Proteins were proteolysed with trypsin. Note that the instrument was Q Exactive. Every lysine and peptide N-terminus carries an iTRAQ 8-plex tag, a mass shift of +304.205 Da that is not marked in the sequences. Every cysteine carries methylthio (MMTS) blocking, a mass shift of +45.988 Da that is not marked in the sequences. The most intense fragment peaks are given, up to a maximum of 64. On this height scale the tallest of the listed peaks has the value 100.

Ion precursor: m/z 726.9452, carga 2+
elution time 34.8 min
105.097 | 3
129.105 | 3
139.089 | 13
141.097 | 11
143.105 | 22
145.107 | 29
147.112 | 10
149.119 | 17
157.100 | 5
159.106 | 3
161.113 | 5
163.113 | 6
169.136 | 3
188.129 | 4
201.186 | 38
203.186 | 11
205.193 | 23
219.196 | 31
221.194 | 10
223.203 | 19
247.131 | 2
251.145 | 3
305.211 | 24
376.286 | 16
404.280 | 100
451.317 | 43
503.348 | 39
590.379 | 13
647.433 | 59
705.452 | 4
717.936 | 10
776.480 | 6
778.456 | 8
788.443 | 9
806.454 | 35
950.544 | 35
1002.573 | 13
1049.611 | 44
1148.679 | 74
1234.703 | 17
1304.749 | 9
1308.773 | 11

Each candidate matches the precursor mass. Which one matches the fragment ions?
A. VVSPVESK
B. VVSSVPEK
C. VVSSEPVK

C
Matched b and y ion counts: 7 for A, 8 for B and 10 for C.

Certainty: very strong, 99%
Fragment ions: b1 at 404.280, y3 at 647.433, y7 at 1049.611, y1 at 451.317, b2 at 503.348, b5 at 806.454, y6 at 950.544, whole tag at 305.211, a1 at 376.286, b3 at 590.379, b7 at 1002.573, parent-H2O(2+) at 717.936, b5-H2O at 788.443, a5 at 778.456, y4 at 776.480